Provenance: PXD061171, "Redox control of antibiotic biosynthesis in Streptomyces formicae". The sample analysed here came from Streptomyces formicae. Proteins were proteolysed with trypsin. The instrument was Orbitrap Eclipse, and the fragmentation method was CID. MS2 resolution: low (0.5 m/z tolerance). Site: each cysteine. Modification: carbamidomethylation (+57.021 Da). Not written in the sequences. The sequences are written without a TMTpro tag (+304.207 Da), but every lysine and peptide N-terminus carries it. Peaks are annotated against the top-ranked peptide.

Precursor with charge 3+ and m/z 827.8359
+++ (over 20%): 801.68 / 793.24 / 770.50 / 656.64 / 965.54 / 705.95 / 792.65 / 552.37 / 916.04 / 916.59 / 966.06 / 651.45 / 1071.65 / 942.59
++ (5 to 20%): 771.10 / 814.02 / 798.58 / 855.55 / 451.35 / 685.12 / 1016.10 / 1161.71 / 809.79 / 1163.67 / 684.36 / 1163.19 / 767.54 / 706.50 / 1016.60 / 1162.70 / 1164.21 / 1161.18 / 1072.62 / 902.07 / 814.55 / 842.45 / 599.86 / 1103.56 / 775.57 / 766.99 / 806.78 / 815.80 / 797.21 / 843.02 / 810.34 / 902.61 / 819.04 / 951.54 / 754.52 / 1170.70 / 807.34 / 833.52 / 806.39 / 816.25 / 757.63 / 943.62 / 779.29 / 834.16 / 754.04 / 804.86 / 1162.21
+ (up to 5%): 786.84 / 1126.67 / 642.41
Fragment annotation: 451.35: y1, 552.37: y2, 599.86: b5++, 642.41: y9++, 651.45: y3, 656.64: b6++, 705.95: b7++, 770.50: b8++, 798.58: y4, 814.02: b9++, 833.52: b10-H2O++, 842.45: b10++, 855.55: y5, 916.04: b11++, 942.59: y6, 943.62: y6 M+1, 965.54: b12++, 1016.10: b13++, 1071.65: y7, 1072.62: y7 M+1, 1170.70: y8
Best candidate: KYIANLVESGFVTK
Certainty: 99%
Other contenders: none in contention
Chemical formula: C97[13C]21H192N20[15N]6O30
Calculated mass: 2480.4824 Da
Matched intensity: 42%
Cleavages seen: 9 of 13
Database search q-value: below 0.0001
Source protein: ESAT-6-like protein (KY5_4649, A0A291QDU2)
Location: 35-48
Species: Streptomyces formicae
Precursor neutral mass: 2480.486 Da